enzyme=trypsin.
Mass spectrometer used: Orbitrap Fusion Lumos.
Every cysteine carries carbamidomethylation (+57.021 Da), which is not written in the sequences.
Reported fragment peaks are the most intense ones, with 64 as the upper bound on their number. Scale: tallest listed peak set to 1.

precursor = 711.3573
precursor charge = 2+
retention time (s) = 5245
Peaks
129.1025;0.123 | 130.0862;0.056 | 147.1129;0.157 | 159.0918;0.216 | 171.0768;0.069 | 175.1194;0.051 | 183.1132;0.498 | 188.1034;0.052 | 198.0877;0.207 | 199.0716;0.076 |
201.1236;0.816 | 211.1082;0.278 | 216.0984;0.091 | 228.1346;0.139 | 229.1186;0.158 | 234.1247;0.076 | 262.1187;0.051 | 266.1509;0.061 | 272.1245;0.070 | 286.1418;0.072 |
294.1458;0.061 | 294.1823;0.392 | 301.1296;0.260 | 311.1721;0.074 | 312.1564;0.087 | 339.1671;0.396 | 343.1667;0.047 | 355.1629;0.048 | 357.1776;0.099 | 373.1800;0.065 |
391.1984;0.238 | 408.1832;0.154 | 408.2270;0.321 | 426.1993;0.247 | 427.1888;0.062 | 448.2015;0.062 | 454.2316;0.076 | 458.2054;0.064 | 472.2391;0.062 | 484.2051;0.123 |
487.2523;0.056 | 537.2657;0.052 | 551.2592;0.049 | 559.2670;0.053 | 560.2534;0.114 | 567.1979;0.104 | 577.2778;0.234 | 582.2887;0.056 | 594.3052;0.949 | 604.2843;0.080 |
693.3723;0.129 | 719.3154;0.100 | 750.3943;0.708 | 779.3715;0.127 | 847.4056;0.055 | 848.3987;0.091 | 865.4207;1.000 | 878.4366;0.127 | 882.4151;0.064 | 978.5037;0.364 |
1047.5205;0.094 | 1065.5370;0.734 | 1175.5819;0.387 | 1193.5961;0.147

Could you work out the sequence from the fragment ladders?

Precursor: m/z 711.3573; charge: 2+; neutral mass: 1420.700 Da.

Beginning at water plus a proton (19.018), read the y ions from the C-terminus:
y1 147.1129: +128.0951 = K
y2 294.1823: +147.0694 = F
y3 408.2270: +114.0447 = N
y4 594.3052: +186.0782 = W
y5 693.3723: +99.0671 = V
y6 750.3943: +57.0220 = G
y7 865.4207: +115.0264 = D
y8 978.5037: +113.0830 = L/I
y9 1065.5370: +87.0333 = S
y10 1193.5961: +128.0591 = Q
Interval from the last y ion to the full peptide (MH+): 228.11 = a gap, perhaps D + L/I, or E + V, or M + P

Start at 1.007 (a proton) and follow the b series from the N-terminus:
b2 229.1186: +228.1113 = a gap, perhaps D + L/I, or E + V, or M + P
b3 357.1776: +128.0590 = Q

The steps fix [228.1113 Da]QSLDGVWNFK, where a mass stands for residues that they leave open. I and L are not distinguished.

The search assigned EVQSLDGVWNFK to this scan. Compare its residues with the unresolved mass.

EV weighs 228.111, for the gap of 228.1113.
Whole peptide: calculated 1420.699 Da, measured 1420.700.

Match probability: 0.99
Fragment ions: y_1-H2O at 129.1025, y_1-NH3 at 130.0862, y_1 at 147.1129, immonium W at 159.0918, internal QS-CO at 188.1034, internal QS-H2O at 198.0877, a_2 at 201.1236, b_2-H2O at 211.1082, internal QS at 216.0984, internal VQ at 228.1346, b_2 at 229.1186, internal NF-CO at 234.1247, internal NF at 262.1187, internal DGV at 272.1245, internal LDG at 286.1418, y_2 at 294.1823, internal WN at 301.1296, b_3-H2O at 339.1671, b_3 at 357.1776, y_3-NH3 at 391.1984, y_3 at 408.2270, b_4-H2O at 426.1993, internal WNF at 448.2015, internal DGVW at 458.2054, y_4-NH3 at 577.2778, y_4 at 594.3052, y_5 at 693.3723, y_6 at 750.3943, y_7-H2O at 847.4056, y_7-NH3 at 848.3987, y_7 at 865.4207, y_8 at 978.5037, y_9-H2O at 1047.5205, y_9 at 1065.5370, y_10-H2O at 1175.5819, y_10 at 1193.5961